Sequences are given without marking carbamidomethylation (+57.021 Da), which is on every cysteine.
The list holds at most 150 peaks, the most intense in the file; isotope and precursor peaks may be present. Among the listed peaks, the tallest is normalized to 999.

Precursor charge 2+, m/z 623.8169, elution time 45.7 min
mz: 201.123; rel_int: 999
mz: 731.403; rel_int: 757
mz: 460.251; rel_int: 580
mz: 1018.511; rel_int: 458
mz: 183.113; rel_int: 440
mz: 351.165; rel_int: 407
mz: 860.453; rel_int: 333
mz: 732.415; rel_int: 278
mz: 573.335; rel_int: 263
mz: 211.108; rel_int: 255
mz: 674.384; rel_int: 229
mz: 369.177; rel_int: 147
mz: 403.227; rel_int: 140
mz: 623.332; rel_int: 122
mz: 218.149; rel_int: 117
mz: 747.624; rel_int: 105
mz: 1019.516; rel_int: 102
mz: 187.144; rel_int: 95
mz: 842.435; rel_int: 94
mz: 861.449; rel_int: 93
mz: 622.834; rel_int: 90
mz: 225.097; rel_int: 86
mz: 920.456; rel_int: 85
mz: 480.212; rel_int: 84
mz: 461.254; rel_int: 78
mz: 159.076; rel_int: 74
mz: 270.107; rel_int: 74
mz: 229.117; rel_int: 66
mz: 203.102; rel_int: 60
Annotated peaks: 218.149: y2, 403.227: y4, 460.251: y5, 573.335: y6, 674.384: y7, 731.403: y8, 860.453: y9, 1018.511: y11, 229.117: b2, 842.435: y9-H2O, 211.108: b2-H2O, 369.177: b4-H2O, 201.123: a2, 159.076: internal GT, 461.254: y5+i, 861.449: y9+i, 1019.516: y11+i
Leading candidate: EVGTEGTLGGQAK (confidence 0.99)
Modified residues: none; Molecular formula: C51H87N15O21; Theoretical neutral mass: 1245.6201 Da; Mass error: -0.7 ppm; Intensity explained: 71%; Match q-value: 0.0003; Measured neutral mass: 1245.619 Da

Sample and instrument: The digesting enzyme was trypsin. Measured on Q Exactive HF.